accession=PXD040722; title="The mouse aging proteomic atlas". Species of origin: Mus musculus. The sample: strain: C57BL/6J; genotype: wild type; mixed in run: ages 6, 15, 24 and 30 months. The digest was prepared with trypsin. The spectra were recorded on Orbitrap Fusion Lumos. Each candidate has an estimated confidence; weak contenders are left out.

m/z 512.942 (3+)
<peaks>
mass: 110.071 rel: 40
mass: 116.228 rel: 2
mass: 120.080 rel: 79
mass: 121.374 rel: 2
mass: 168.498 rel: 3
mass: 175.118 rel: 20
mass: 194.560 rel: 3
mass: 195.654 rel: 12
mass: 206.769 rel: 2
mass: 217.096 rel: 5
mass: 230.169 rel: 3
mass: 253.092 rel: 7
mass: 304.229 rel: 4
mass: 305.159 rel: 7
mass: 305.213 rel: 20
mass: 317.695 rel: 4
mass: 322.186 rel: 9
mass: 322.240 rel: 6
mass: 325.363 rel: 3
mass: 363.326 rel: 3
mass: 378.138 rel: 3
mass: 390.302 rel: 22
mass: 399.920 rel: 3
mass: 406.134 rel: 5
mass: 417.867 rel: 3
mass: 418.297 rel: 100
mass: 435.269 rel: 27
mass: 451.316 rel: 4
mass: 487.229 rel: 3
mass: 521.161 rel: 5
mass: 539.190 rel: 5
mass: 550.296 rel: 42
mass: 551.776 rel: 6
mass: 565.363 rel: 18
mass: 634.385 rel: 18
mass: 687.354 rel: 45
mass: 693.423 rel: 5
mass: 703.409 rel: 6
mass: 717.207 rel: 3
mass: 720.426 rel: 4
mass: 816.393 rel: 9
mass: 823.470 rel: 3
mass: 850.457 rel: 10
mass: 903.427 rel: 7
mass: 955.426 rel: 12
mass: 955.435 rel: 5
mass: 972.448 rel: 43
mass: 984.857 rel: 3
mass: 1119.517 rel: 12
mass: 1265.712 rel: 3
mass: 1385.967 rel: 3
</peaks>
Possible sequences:
1. [TMTpro]-IFS[Dehydrated]SEHDIFR	0.90
Molecular formula: C65[13C]7H106N16[15N]2O19 | Monoisotopic mass: 1535.8057 Da | Explained intensity: 84% | Taxon: Mus musculus | Neutral mass: 1535.804 Da | Residues the ladder does not order: none
Explained peaks:
175.12	y1
322.19	y2
435.27	y3
550.30	y4
687.35	y5
816.39	y6
903.43	y7
972.45	y8
1119.52	y9
418.30	b1
565.36	b2
634.39	b3
850.46	b5
551.78	b7++
305.16	y2-NH3
955.43	y8-NH3
703.41	b4-H2O
390.30	a1
217.10	int(FS[Dehydrated])
253.09	int(HD)
110.07	immonium H
120.08	immonium F
305.21	cleaved tag